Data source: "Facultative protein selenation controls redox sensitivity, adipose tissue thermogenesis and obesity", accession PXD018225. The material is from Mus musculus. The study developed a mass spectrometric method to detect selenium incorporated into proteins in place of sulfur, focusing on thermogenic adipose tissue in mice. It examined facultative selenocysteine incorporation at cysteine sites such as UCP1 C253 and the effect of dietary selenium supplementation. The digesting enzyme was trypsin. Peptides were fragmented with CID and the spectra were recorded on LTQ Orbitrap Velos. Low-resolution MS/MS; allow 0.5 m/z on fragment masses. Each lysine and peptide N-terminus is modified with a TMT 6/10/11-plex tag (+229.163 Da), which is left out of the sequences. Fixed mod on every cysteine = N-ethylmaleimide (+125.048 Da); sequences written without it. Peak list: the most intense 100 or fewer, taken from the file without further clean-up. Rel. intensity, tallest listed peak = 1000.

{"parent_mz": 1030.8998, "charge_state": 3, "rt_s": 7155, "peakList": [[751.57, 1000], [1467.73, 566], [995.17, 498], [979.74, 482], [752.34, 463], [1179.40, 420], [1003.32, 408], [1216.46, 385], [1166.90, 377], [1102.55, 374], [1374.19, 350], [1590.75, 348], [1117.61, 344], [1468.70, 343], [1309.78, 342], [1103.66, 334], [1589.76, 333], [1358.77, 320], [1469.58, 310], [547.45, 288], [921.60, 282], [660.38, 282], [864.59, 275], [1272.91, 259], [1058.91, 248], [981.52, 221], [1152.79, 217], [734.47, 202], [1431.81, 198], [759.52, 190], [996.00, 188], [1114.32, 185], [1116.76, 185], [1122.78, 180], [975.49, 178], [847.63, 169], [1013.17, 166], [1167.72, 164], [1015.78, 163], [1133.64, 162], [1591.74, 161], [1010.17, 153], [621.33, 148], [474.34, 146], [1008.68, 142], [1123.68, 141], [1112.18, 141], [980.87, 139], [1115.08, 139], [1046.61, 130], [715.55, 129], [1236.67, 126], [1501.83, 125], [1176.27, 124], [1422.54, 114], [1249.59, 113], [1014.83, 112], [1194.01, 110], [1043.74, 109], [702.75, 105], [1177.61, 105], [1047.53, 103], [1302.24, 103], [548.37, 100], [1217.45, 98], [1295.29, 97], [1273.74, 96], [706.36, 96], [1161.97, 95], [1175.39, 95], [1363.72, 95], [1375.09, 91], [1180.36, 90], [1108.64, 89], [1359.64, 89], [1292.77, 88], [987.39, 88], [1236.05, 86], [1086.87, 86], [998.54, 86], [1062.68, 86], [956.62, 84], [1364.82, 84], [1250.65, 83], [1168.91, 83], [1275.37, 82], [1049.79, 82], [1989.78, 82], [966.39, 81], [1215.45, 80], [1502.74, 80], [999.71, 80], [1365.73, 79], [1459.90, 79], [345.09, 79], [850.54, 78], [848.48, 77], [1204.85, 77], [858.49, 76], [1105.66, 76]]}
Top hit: DEFLIQASPRDPENFPFVVLGNK, very high
Modified residues: only the fixed ones; Chemical formula: C137[13C]8H222N32[15N]2O40; Calculated mass: 3089.6592 Da; Share of listed intensity explained: 48%; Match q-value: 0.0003
What each peak is: 547.45 (y3), 660.38 (y4), 759.52 (y5), 858.49 (y6), 1102.55 (y8), 1249.59 (y9), 1363.72 (y10), 1589.76 (y12), 979.74 (y15++), 1058.91 (y17++), 1122.78 (y18++), 1179.40 (y19++), 1236.05 (y20++), 1374.19 (y22++), 345.09 (b1), 474.34 (b2), 621.33 (b3), 734.47 (b4), 975.49 (b6), 1046.61 (b7), 1133.64 (b8), 1501.83 (b11), 751.57 (b11++), 864.59 (b13++), 921.60 (b14++), 995.17 (b15++), 1043.74 (b16++), 1166.90 (b18++), 1216.46 (b19++), 1272.91 (b20++), 1105.66 (a8), 706.36 (a4 or y17+++), 548.37 (y3 isotope), 1047.53 (b7 isotope), 1250.65 (y9 isotope), 1364.82 (y10 isotope), 1502.74 (b11 isotope), 1590.75 (y12 isotope)